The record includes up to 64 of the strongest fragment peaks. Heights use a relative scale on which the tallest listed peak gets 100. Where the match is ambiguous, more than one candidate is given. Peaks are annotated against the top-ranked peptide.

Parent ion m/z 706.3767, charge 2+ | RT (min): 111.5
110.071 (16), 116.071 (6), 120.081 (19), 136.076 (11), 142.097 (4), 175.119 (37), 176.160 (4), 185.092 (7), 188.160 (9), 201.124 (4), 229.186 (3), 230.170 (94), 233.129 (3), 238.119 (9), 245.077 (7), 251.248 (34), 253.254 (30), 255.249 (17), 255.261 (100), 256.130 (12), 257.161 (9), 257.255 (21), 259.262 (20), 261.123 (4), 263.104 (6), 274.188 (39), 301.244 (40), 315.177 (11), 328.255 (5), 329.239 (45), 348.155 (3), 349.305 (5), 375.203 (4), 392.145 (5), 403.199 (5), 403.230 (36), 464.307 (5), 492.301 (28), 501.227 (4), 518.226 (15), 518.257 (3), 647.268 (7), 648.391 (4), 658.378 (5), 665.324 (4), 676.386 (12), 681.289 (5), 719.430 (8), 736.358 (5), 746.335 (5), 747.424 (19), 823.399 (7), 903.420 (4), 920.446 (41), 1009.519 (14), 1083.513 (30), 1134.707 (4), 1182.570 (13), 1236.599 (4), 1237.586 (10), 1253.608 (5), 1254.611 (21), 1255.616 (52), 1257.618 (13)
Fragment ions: 120.081 = immonium F, 136.076 = immonium Y, 175.119 = y1, 185.092 = internal PS, 230.170 = intact tag, 233.129 = internal YP-CO, 238.119 = internal PSA-H2O, 245.077 = internal DE, 256.130 = internal PSA, 257.161 = y2-NH3, 261.123 = internal YP, 263.104 = internal FD, 274.188 = y2, 301.244 = a1, 329.239 = b1, 348.155 = internal YPS, 392.145 = internal FDE, 403.199 = y7-H2O^2, 403.230 = y3, 464.307 = a2, 492.301 = b2, 501.227 = y4-NH3, 518.226 = internal PSAFD, 518.257 = y4, 647.268 = internal PSAFDE, 648.391 = a4, 658.378 = b4-H2O, 665.324 = y5, 676.386 = b4, 719.430 = a5, 736.358 = y6, 747.424 = b5, 823.399 = y7, 903.420 = y8-NH3, 920.446 = y8, 1009.519 = b7, 1083.513 = y9
Peptide candidates:
* [TMT6plex]-VYPSAFDEVR, almost certain, 99%
Modifications: a TMT 6/10/11-plex tag on the N-terminus; Molecular formula: C62[13C]4H99N14[15N]O19; Monoisotopic mass: 1410.7346 Da; Matched intensity: 59%; Cleavages seen: 9 of 9; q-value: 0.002; From protein: ZP domain-containing protein (MGAL_10B042932, A0A8B6FDK2); Protein positions: 300-309; Organism: Mytilus galloprovincialis; Neutral mass: 1410.739 Da; Residues the ladder does not order: none

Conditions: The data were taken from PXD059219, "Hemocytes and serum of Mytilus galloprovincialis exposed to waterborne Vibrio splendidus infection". Organism of origin: Mytilus galloprovincialis. Peptides were generated by digestion with trypsin. What were the spectra measured on? LTQ Orbitrap Elite.